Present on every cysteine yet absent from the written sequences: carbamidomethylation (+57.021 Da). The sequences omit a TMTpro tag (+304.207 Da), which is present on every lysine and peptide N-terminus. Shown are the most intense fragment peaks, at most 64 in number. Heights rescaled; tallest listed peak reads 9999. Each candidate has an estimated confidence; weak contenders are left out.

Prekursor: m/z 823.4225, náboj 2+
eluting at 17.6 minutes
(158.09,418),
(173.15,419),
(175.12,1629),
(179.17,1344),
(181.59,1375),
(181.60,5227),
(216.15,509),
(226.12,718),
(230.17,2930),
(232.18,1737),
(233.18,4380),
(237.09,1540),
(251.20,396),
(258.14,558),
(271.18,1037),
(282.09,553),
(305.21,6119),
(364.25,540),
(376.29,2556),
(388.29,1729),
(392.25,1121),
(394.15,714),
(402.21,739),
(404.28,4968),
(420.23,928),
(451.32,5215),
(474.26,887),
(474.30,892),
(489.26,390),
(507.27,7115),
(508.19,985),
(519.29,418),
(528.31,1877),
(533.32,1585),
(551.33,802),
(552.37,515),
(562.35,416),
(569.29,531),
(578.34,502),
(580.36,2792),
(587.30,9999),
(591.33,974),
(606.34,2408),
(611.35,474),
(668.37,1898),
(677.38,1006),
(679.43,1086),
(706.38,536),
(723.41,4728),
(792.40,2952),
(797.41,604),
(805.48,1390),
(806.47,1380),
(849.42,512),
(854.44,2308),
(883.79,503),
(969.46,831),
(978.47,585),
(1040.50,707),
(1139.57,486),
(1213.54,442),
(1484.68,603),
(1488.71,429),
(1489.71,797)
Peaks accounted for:
- intact tag, 305.21
- a1, 364.25
- b1, 392.25
- y1, 451.32
- b2-H2O, 489.26
- b2, 507.27
- a3, 578.34
- b3, 606.34
- y2, 611.35
- y3, 668.37
- b4, 677.38
- b5, 792.40
- y4, 797.41
- b6, 849.42
- y5, 854.44
- y6, 969.46
- b7, 978.47
- y7, 1040.50
- y8, 1139.57
First choice: SDVADGEGCK
Probability correct: 0.99
Formula: C55[13C]14H114N14[15N]4O25S | Precursor error: +1.8 ppm | Intensity explained: 34% | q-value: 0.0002 | Source protein: Lon protease homolog 2, peroxisomal (Lonp2, Q9DBN5) | Location: 592-601 | Species: Mus musculus

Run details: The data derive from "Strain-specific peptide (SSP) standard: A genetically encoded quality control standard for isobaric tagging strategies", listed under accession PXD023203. Species sampled: Mus musculus. Sample conditions: material: liver; mixed channels: liver from 8 mouse strains (129S1/SvImJ, A/J, C57BL/6J, CAST/EiJ, NOD/ShiLtJ, NZO/HlLtJ, PWK/PhJ, WSB/EiJ). The protease here was trypsin. How were the spectra acquired? On Orbitrap Eclipse, using HCD.